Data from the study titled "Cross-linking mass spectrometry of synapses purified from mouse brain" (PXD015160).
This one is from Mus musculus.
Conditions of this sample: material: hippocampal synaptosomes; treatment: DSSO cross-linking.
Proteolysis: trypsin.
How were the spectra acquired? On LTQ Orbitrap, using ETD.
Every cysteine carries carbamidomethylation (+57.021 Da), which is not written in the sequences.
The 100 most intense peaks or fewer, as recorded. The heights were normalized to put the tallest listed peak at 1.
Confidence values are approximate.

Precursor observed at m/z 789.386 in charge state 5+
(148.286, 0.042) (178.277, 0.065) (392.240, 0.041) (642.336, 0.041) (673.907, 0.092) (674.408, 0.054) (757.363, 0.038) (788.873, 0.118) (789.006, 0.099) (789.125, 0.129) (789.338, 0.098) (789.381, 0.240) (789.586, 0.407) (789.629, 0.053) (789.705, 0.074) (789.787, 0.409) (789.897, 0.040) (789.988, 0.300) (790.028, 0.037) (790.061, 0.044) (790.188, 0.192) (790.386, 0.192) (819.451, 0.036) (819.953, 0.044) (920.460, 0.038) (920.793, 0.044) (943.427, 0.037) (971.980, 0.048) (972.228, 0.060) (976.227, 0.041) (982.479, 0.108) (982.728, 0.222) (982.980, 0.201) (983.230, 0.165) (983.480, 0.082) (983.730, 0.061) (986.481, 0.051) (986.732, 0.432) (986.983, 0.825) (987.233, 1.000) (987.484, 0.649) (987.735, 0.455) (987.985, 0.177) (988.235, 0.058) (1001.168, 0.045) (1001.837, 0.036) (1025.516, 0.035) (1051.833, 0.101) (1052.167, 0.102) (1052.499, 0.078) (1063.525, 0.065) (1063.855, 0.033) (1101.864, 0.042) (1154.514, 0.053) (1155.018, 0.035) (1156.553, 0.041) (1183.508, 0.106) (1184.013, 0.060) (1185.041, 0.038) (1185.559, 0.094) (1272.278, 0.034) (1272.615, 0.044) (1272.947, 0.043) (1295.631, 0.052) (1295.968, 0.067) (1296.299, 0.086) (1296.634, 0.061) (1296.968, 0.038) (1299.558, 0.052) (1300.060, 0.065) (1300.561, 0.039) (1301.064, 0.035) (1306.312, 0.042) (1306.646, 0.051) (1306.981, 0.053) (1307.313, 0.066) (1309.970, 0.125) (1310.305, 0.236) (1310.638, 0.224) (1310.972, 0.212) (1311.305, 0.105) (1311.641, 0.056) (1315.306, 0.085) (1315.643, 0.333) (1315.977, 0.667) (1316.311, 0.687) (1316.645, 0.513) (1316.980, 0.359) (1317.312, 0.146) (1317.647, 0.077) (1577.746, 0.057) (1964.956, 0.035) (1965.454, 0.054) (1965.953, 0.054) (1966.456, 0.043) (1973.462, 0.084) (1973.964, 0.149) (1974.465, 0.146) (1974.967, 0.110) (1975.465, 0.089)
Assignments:
z11++: 673.907
z14++: 819.451
z25+++: 920.460
z27+++: 1001.168
c3: 392.240
c5: 642.336
c6: 757.363
c8: 943.427
c10: 1185.559
parent^5: 789.381
parent++++: 986.481
z11++ 13C: 674.408
parent^5 13C: 789.586
parent^5 13C2: 789.787
parent^5 13C3: 789.988
z14++ 13C: 819.953
z25+++ 13C: 920.793
Best match: RAFSYDDALEDPAPM(+15.99)TPPPSDM(+15.99)GSIPWKPVIPERK
Confidence: good
Mods: oxidation on M15 and oxidation on M22 | Elemental formula: C176H268N44O55S2 | Bonds covered: 7 of 34 | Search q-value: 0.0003 | Measured neutral mass: 3941.894 Da | Stretches of unproven order: R1-F3, S4-Y5, D7-A8, L9-E10, D11-D21, M22-S24, I25-K35